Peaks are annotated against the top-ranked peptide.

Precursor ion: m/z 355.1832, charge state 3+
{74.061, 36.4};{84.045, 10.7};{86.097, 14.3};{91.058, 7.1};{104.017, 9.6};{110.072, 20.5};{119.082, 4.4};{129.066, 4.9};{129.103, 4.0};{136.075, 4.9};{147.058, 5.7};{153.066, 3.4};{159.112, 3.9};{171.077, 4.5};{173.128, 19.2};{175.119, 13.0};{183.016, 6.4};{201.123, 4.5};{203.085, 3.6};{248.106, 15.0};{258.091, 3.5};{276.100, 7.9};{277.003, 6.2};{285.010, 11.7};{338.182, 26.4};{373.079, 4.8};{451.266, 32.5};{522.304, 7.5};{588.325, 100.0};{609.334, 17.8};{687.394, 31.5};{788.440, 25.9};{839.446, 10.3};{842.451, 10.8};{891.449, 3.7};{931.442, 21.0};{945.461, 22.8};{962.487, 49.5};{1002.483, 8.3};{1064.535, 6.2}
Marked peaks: [(588.325, "y4"), (962.487, "y7"), (74.061, "a1"), (451.266, "y3"), (687.394, "y5"), (338.182, "y2"), (788.440, "y6"), (945.461, "y7-NH3"), (110.072, "immonium H"), (173.128, "internal TV-CO"), (248.106, "a2"), (86.097, "immonium L/I"), (175.119, "y1"), (276.100, "b2"), (136.075, "immonium Y"), (201.123, "internal TV"), (258.091, "b2-H2O")]
Candidate peptides:
  TC(pam)TVHIYR 70%
Measured neutral mass: 1062.528 Da

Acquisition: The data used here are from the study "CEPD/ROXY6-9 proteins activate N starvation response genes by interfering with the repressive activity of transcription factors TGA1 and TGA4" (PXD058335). Sample source (organism): Arabidopsis thaliana. Recorded for this sample: strain: Col-0; material: root; treatment: biotin 150 µM, 1 h; extract: streptavidin pull-down of biotinylated proteins. Proteolytic enzyme: trypsin. Mass spectrometer: Q Exactive HF. Fragment peaks have been charge-reduced to 1+ wherever their charge could be determined.